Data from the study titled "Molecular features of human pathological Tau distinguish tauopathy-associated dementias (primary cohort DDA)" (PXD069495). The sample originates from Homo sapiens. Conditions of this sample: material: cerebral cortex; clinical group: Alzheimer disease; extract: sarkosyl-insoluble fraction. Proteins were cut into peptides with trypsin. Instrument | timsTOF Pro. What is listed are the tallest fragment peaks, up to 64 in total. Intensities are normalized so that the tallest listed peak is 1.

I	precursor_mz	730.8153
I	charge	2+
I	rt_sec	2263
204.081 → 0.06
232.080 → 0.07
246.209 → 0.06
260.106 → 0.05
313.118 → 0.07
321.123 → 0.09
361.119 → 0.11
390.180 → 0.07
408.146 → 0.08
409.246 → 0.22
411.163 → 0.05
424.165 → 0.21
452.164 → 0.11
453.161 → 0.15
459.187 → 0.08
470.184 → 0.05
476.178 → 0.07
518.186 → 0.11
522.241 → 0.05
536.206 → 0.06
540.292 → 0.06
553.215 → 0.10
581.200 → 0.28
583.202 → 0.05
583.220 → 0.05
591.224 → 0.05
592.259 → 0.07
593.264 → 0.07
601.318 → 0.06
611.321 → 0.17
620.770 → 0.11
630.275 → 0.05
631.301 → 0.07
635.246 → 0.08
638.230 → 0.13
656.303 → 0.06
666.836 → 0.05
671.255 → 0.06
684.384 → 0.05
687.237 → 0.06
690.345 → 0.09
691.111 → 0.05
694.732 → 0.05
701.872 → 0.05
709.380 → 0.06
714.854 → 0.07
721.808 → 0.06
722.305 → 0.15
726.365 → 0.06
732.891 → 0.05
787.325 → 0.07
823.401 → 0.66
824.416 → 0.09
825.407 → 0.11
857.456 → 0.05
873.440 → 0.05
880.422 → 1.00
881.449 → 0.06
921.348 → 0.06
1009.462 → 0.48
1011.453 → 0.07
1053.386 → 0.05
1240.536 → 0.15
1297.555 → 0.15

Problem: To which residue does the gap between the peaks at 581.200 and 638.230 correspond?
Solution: Subtraction gives 57.030, which matches the residue mass of glycine (G) (57.021).

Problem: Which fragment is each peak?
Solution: y3 409.246 | y4 540.292 | y5 611.321 | y7 823.401 | y8 880.422 | y9 1009.462 | y10^2 592.259 | y11 1240.536 | y11^2 620.770 | y12 1297.555 | b4 452.164 | b5 581.200 | b6 638.230 | b9 921.348 | b3-H2O 260.106 | a4 424.165 | precursor-H2O^2 721.808 | precursor-NH3^2 722.305 | int GC(pam)E 361.119

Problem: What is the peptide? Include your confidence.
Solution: YGGC(pam)EGPDAMYVK (confident)

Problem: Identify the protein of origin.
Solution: Elongin-C (ELOC, Q15369), residues 8 to 20.

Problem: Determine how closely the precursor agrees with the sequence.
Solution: The theoretical m/z is 730.8129, which gives an error of +3.3 ppm.